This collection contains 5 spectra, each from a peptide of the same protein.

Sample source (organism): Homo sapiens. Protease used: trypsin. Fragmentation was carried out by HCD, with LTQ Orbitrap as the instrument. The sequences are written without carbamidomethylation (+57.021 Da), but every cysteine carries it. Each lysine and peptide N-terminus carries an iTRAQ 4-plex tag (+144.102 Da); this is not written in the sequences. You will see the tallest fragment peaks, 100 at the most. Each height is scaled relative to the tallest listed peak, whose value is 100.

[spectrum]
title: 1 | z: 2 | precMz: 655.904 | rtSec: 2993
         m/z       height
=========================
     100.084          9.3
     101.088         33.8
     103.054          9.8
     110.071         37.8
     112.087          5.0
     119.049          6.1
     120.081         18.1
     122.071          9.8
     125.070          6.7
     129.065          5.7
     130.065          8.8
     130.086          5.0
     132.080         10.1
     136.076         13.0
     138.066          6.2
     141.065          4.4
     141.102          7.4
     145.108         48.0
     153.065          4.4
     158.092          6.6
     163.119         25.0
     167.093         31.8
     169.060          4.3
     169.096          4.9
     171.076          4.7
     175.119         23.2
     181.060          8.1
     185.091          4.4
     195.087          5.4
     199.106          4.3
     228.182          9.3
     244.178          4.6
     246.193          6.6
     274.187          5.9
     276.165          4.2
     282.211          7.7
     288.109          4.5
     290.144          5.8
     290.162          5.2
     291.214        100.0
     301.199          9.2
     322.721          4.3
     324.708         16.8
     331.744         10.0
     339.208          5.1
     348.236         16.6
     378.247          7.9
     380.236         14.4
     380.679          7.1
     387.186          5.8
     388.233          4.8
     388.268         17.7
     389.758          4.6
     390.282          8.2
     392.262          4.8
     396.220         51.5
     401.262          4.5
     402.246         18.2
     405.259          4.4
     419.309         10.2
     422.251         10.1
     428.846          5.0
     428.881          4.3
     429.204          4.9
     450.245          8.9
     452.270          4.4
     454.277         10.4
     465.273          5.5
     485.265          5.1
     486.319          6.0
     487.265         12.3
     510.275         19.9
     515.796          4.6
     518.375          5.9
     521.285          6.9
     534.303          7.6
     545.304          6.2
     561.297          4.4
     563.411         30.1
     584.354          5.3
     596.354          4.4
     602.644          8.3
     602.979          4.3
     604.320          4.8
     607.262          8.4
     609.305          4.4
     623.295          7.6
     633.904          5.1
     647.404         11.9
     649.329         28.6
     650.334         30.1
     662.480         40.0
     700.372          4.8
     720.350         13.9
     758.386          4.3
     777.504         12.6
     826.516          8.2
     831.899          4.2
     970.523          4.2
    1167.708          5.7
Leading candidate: FLEDVKK
P(correct): 0.98
Identified fragments: 120.081: immonium F; 145.108: cleaved tag; 274.187: y1-NH3; 291.214: y1; 405.259: b2; 534.303: b3; 563.411: y2; 649.329: b4; 662.480: y3; 777.504: y4

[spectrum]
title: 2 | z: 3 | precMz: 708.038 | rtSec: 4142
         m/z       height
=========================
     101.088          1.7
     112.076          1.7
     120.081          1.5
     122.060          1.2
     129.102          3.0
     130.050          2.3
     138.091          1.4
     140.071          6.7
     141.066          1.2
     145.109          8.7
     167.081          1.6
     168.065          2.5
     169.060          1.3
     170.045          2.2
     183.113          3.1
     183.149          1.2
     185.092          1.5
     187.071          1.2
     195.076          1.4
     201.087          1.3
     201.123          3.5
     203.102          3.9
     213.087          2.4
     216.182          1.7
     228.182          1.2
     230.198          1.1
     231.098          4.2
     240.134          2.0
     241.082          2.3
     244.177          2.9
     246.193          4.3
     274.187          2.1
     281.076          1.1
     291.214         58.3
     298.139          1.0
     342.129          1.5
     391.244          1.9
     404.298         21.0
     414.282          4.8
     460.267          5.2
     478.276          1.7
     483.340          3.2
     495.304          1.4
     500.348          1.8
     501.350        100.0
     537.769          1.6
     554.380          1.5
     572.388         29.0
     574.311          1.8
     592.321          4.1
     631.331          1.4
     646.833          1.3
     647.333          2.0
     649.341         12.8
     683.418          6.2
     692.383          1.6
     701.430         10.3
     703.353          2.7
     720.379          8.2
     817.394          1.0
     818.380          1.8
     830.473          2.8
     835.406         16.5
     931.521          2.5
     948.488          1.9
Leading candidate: VFSNGADLSGVTEEAPLK
P(correct): 0.90
Identified fragments: 120.081: immonium F; 145.109: cleaved tag; 183.113: internal LS-H2O; 187.071: internal AD; 201.087: internal EA; 201.123: internal LS; 203.102: internal TE-CO; 213.087: internal TE-H2O; 216.182: a1; 231.098: internal TE; 244.177: b1; 274.187: y1-NH3; 291.214: y1; 298.139: internal EAP; 391.244: b2; 404.298: y2; 460.267: b3-H2O; 478.276: b3; 483.340: y3-H2O; 501.350: y3; 554.380: y4-H2O; 572.388: y4; 574.311: b4-H2O; 592.321: b4; 631.331: b5-H2O; 649.341: b5; 683.418: y5-H2O; 692.383: a6; 701.430: y5; 703.353: b6-NH3; 720.379: b6; 817.394: b7-H2O; 818.380: b7-NH3; 830.473: y6; 835.406: b7; 931.521: y7; 948.488: b8

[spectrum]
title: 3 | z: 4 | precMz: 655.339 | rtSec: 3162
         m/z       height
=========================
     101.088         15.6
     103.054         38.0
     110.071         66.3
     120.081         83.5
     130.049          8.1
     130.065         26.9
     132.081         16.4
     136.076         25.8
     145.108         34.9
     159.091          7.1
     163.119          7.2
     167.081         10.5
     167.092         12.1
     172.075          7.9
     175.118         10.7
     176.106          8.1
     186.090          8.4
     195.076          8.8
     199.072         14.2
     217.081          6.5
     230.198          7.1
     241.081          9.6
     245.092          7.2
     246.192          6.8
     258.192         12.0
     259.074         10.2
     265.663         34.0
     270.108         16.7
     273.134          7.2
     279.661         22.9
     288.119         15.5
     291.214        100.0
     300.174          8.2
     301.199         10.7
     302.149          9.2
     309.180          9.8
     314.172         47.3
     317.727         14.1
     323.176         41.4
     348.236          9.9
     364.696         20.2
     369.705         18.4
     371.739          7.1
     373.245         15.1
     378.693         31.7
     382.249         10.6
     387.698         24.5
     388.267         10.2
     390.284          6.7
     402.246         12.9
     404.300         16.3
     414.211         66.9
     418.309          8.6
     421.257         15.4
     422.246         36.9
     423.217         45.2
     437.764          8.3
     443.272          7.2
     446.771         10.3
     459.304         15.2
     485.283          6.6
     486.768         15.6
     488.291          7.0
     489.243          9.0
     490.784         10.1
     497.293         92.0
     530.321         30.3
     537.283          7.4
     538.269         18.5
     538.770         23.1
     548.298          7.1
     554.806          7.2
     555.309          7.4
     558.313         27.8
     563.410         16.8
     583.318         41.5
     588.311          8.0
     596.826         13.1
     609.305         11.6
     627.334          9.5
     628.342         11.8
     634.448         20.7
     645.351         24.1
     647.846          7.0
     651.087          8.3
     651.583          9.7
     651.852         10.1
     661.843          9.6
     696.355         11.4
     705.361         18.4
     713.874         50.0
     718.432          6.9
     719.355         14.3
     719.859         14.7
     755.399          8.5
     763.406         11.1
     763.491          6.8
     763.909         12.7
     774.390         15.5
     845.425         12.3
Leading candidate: LYHSEAFTVNFGDTEEAKK
P(correct): 0.99
Identified fragments: 110.071: immonium H; 120.081: immonium F; 136.076: immonium Y; 145.108: cleaved tag; 199.072: internal SE-H2O; 217.081: internal SE; 230.198: a1; 258.192: b1; 270.108: internal SEA-H2O; 279.661: b3 2+; 288.119: internal SEA; 291.214: y1; 314.172: b4-H2O 2+; 317.727: y3 2+; 323.176: b4 2+; 373.245: y4-H2O 2+; 378.693: b5-H2O 2+; 382.249: y4 2+; 387.698: b5 2+; 414.211: b6-H2O 2+; 421.257: b2; 423.217: b6 2+; 437.764: y5-H2O 2+; 446.771: y5 2+; 488.291: y6-H2O 2+; 497.293: y6 2+; 530.321: a3; 538.269: b8-H2O 2+; 538.770: b8-H2O 2+ isotope; 554.806: y7 2+; 555.309: y7 2+ isotope; 558.313: b3; 563.410: y2; 583.318: y8 2+; 627.334: b4-H2O; 634.448: y3; 645.351: b4; 647.846: y9-H2O 2+; 651.087: p-NH3 4+; 705.361: y10-NH3 2+; 713.874: y10 2+; 763.406: y11 2+; 763.491: y4; 763.909: y11 2+ isotope; 774.390: b5; 845.425: b6

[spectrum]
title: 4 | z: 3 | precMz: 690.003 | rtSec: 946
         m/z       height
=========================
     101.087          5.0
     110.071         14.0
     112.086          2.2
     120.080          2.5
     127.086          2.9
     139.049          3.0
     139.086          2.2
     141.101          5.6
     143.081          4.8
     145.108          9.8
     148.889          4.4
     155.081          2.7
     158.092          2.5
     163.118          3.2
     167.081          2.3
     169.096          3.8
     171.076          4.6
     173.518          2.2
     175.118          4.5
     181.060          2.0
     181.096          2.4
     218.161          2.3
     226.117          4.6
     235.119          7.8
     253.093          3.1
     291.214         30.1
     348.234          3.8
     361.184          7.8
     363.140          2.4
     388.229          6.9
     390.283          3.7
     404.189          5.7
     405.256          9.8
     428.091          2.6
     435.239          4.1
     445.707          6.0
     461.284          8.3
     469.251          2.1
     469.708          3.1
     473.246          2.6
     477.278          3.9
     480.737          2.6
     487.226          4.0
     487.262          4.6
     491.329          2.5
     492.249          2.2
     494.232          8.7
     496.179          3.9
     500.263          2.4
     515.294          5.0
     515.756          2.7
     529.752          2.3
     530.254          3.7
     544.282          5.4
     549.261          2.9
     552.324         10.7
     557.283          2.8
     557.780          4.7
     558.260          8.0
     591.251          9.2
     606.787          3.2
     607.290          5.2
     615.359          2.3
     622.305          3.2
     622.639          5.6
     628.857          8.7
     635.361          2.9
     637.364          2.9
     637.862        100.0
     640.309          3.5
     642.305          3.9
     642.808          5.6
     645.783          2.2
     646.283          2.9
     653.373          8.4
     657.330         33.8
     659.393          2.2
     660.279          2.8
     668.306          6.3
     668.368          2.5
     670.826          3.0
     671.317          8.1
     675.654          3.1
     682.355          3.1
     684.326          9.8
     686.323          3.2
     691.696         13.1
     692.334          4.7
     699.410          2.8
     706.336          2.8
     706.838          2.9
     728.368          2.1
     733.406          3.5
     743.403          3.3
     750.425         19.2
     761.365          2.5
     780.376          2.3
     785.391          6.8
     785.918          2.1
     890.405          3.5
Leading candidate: TDTSHHDQDHPTFNK
P(correct): 0.90
Identified fragments: 110.071: immonium H; 120.080: immonium F; 145.108: cleaved tag; 218.161: a1; 291.214: y1; 361.184: b2; 388.229: y2-NH3; 405.256: y2; 435.239: y6-H2O 2+; 469.708: b7 2+; 496.179: internal HDQD; 549.261: b4; 552.324: y3; 591.251: b9 2+; 635.361: y4-H2O; 653.373: y4; 668.306: b5-H2O; 684.326: p-NH3 3+; 686.323: b5; 733.406: y5-NH3; 750.425: y5

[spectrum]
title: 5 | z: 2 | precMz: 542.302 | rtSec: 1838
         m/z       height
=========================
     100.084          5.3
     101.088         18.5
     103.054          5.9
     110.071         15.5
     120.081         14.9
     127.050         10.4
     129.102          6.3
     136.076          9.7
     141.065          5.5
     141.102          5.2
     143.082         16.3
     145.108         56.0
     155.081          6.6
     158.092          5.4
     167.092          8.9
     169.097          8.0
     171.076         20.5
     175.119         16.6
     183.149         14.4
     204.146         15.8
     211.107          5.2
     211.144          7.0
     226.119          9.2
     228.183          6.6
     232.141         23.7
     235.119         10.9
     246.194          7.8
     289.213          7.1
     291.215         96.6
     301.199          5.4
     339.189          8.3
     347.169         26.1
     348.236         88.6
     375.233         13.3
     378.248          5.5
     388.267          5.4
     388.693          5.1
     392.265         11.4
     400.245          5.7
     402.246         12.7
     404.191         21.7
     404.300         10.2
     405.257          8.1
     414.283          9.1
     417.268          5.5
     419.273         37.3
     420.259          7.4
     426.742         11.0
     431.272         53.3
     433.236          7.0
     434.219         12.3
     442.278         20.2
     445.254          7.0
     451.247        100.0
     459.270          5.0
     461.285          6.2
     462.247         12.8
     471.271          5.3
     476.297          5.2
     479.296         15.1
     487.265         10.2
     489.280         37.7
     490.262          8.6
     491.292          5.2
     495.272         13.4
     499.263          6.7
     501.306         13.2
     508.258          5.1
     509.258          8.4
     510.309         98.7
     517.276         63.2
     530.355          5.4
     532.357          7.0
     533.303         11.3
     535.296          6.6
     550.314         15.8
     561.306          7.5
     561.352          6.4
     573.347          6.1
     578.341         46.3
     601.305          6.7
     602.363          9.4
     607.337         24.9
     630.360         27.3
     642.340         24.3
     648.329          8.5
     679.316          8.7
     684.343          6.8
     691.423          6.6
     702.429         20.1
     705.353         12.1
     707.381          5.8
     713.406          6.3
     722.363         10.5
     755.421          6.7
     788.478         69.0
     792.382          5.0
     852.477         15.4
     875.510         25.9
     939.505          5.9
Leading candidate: SPLFM(+15.99)GK
P(correct): 0.90
Identified fragments: 120.081: immonium F; 145.108: cleaved tag; 204.146: a1; 232.141: b1; 291.215: y1; 301.199: a2; 348.236: y2; 414.283: a3; 426.742: y6 2+; 431.272: y3-CH4SO; 442.278: b3; 495.272: y3; 510.309: p-CH4SO 2+; 533.303: p-H2O 2+; 578.341: y4-CH4SO; 642.340: y4; 691.423: y5-CH4SO; 755.421: y5; 788.478: y6-CH4SO; 852.477: y6

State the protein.
Alpha-1-antitrypsin (SERPINA1, P01009).

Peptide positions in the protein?
TDTSHHDQDHPTFNK (35-49), FLEDVKK (154-160), LYHSEAFTVNFGDTEEAKK (161-179), VFSNGADLSGVTEEAPLK (335-352), SPLFMGK (405-411).

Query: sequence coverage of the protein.
66 of 418 residues; coverage 16%.